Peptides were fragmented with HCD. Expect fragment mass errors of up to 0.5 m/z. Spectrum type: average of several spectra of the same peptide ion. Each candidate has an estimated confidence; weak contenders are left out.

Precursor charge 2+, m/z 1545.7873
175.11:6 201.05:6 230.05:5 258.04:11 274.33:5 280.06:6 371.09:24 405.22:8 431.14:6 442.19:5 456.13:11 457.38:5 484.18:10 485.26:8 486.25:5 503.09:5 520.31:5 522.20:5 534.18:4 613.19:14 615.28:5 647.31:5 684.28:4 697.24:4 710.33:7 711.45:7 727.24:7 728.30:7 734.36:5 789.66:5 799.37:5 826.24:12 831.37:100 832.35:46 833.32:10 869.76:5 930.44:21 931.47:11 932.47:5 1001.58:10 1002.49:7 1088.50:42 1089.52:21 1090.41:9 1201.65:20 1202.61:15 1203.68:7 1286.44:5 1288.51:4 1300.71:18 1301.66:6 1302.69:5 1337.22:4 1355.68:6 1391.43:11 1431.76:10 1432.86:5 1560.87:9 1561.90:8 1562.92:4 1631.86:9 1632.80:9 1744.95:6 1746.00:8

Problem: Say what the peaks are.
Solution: 175.11 -> y1 | 274.33 -> y2 | 405.22 -> y3 | 534.18 -> y4 | 647.31 -> y5 | 734.36 -> y6 | 831.37 -> y7 | 930.44 -> y8 | 1001.58 -> y9 | 1088.50 -> y10 | 1201.65 -> y11 | 1300.71 -> y12 | 1431.76 -> y13 | 1560.87 -> y14 | 1631.86 -> y15 | 1744.95 -> y16 | 503.09 -> b6-H2O | 832.35 -> y7 M+1 | 931.47 -> y8 M+1 | 1002.49 -> y9 M+1 | 1089.52 -> y10 M+1 | 1202.61 -> y11 M+1 | 1301.66 -> y12 M+1 | 1432.86 -> y13 M+1 | 1561.90 -> y14 M+1 | 1632.80 -> y15 M+1

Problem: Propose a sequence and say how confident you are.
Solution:
- GTSFGAPC(cam)LLENVLAEMVISAVPSIEMVR (secure)

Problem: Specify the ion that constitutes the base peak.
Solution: The signal at m/z 831.37 corresponds to y7, namely the last 7 residues (PSIEMVR), charge 1+.

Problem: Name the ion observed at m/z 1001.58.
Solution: m/z 1001.58 is due to y9, that is, the last 9 residues (AVPSIEMVR), charge 1+.